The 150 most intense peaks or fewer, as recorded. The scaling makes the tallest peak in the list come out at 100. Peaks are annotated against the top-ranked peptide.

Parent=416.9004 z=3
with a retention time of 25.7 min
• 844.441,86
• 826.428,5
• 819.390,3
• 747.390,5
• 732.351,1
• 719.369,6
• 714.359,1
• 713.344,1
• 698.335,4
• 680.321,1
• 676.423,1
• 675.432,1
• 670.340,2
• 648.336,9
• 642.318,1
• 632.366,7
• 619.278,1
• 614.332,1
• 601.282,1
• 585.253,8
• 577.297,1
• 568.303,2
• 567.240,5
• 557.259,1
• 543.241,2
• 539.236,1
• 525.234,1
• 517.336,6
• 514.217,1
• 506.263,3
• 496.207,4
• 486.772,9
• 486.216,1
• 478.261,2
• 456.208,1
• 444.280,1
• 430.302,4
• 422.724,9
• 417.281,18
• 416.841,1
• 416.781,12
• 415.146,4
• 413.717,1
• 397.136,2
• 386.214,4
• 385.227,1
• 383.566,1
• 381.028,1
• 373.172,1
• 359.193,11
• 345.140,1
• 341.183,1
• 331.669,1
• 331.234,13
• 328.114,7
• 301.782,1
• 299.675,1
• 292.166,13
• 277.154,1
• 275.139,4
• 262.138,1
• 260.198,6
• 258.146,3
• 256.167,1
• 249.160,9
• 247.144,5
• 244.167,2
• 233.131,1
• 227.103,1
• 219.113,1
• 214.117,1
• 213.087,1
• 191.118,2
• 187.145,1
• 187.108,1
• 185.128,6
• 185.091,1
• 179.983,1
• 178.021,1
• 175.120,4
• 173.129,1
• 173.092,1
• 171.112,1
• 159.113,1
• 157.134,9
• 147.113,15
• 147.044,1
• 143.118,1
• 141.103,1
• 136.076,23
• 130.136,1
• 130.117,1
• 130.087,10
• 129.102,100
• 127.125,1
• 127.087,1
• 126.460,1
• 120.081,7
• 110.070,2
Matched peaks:
* 129.102 = y1-H2O
* 130.087 = y1-NH3
* 136.076 = Y immonium
* 143.118 = int VA-CO
* 147.113 = y1
* 157.134 = int AL-CO
* 159.113 = int SV-CO
* 171.112 = int VA
* 185.091 = int PD-CO
* 185.128 = int AL
* 187.108 = int SV
* 213.087 = int PD
* 249.160 = a2
* 258.146 = int SVA
* 260.198 = y2
* 277.154 = b2
* 292.166 = int YK
* 328.114 = int PDD
* 331.234 = y3
* 341.183 = int KPD
* 373.172 = int DSVA
* 413.717 = y8-H2O++
* 415.146 = int PDDS
* 422.724 = y8++
* 430.302 = y4
* 456.208 = int KPDD
* 478.261 = y9-NH3++
* 486.772 = y9++
* 514.217 = int PDDSV
* 517.336 = y5
* 568.303 = y10++
* 585.253 = int PDDSVA
* 632.366 = y6
* 732.351 = b6
* 747.390 = y7
* 819.390 = b7
* 826.428 = y8-H2O
* 844.441 = y8
Rank 1: LYKPDDSVALK, almost certain
Chemical formula: C57H93N13O18
Theoretical neutral mass: 1247.6762 Da
Precursor mass error: +2.6 ppm

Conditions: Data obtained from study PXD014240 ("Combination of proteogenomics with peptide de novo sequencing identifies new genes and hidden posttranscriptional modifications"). The sample was prepared from Sordaria macrospora. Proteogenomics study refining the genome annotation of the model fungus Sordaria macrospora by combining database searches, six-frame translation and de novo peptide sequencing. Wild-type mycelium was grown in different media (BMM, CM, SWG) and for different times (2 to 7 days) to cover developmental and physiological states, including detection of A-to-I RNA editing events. Sample conditions: strain: R19027 (wild type); genotype: wild type; genome: PRJNA391581; material: mycelium; time: 7 days; medium: BMM liquid medium; method: trypsin digestion, pH 8. Proteolytic enzyme: trypsin.